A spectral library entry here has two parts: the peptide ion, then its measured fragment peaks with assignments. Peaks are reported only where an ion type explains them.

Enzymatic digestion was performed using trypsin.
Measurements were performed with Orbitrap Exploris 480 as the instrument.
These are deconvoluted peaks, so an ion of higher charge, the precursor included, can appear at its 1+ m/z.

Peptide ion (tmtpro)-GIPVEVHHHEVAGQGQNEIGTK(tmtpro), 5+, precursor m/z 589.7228
<peaks>
• 110.071=222 "immonium H"
• 171.113=106 "internal VA"
• 186.087=109 "internal GQ"
• 216.097=94 "internal NE-CO"
• 226.081=84 "internal NE-H2O"
• 243.108=70 "internal QN"
• 244.092=86 "internal NE"
• 305.214=126 "whole tag"
• 362.235=245 "b1"
• 447.325=114 "a2"
• 451.319=655 "y1"
• 475.318=588 "b2"
• 552.367=139 "y2"
• 591.378=280 "y3-H2O"
• 609.387=907 "y3"
• 704.459=108 "y4-H2O"
• 722.469=154 "y4"
• 800.482=97 "b5"
• 1036.607=1000 "b7"
• 1310.726=254 "b9"
• 1439.768=537 "b10"
• 1538.834=361 "b11"
• 1609.874=222 "b12"
• 1666.892=185 "b13"
• 1794.949=263 "b14"
• 1851.974=283 "b15"
</peaks>
Estimated confidence: 0.99